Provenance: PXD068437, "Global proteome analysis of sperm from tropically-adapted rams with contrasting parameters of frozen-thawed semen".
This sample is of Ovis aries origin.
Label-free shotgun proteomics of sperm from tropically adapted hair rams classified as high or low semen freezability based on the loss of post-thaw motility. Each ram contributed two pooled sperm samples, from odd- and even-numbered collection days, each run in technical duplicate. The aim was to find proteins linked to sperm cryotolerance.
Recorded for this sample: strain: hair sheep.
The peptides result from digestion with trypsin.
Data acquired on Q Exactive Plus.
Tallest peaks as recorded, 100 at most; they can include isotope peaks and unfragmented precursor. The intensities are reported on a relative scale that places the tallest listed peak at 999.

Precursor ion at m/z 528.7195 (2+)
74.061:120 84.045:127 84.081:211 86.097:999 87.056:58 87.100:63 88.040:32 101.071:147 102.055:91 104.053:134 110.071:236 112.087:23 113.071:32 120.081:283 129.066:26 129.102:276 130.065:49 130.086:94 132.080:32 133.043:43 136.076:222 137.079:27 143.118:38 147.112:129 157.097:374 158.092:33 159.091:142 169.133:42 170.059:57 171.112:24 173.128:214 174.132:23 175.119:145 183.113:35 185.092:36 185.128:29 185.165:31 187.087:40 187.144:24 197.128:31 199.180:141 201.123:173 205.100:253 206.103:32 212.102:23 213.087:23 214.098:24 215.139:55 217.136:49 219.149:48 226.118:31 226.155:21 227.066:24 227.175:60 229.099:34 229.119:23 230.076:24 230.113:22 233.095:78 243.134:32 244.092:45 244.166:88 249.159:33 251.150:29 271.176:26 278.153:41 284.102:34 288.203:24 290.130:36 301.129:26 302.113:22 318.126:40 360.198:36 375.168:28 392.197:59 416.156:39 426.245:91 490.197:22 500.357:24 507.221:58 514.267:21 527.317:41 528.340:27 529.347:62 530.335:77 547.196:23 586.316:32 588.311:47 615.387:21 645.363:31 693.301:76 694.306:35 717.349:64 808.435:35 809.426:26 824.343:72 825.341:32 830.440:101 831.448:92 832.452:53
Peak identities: 74.061 -> a1, 84.081 -> immonium K-NH3, 87.056 -> immonium N, 88.040 -> immonium D, 104.053 -> immonium M, 129.102 -> y1-H2O, 130.086 -> y1-NH3, 147.112 -> y1, 159.091 -> immonium W, 205.100 -> a2, 206.103 -> a2 isotope, 233.095 -> b2, 278.153 -> y2, 375.168 -> y3-NH3, 392.197 -> y3, 490.197 -> y4-NH3, 507.221 -> y4, 693.301 -> y5, 694.306 -> y5 isotope, 824.343 -> y6, 825.341 -> y6 isotope
Assignment: TMMWDNMK, very high
Modified residues: none
Molecular formula: C44H69N11O13S3
Theoretical neutral mass: 1055.4238 Da
Precursor mass error: +0.6 ppm
Share of listed intensity explained: 26%
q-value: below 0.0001
Measured neutral mass: 1055.424 Da
Stretches of unproven order: T1-M2
Likely also present: IILEIDNAR/2 at m/z 528.81, with 175.119 -> y1, 227.175 -> b2, 360.198 -> y3, 588.311 -> y5, 717.349 -> y6, 830.440 -> y7